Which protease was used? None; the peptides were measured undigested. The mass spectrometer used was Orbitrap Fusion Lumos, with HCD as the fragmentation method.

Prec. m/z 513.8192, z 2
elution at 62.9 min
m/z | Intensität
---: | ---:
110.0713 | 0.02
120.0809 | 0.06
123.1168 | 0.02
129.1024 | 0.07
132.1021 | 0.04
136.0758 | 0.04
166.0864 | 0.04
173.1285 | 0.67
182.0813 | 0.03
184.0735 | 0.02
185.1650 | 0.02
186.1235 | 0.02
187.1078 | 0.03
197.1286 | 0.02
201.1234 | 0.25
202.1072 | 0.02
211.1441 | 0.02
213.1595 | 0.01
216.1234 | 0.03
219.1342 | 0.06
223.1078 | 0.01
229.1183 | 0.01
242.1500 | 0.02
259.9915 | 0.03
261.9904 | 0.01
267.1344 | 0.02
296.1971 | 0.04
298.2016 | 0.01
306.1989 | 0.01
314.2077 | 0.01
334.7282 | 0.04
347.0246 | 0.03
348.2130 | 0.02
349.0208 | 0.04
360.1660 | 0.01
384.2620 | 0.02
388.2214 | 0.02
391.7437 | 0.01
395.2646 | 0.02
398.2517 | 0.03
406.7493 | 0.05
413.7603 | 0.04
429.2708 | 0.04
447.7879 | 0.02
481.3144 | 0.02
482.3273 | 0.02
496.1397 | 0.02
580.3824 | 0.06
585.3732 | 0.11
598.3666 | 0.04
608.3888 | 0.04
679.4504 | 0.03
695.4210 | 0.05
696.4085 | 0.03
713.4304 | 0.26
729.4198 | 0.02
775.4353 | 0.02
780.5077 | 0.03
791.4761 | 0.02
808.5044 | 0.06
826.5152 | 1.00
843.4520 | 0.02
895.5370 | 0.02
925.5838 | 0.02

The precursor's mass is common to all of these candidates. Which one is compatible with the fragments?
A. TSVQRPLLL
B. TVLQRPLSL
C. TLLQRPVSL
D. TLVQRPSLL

Option: B; peptide: TVLQRPLSL. Tally of matched b and y ions: 3 for A, 15 for B, 6 for C and 11 for D.

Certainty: confident
Annotation: y1+ (132.1021) | a2+ (173.1285) | internal VL-CO (185.1650) | b2+ (201.1234) | internal PL (211.1441) | internal VL (213.1595) | y2+ (219.1342) | internal LQ (242.1500) | b3-H2O+ (296.1971) | b3+ (314.2077) | b6++ (348.2130) | internal LQR (398.2517) | y7++ (413.7603) | y4+ (429.2708) | y5+ (585.3732) | b5+ (598.3666) | b6+ (695.4210) | y6-NH3+ (696.4085) | y6+ (713.4304) | a7+ (780.5077) | b7-NH3+ (791.4761) | b7+ (808.5044) | y7+ (826.5152) | b8+ (895.5370) | y8+ (925.5838)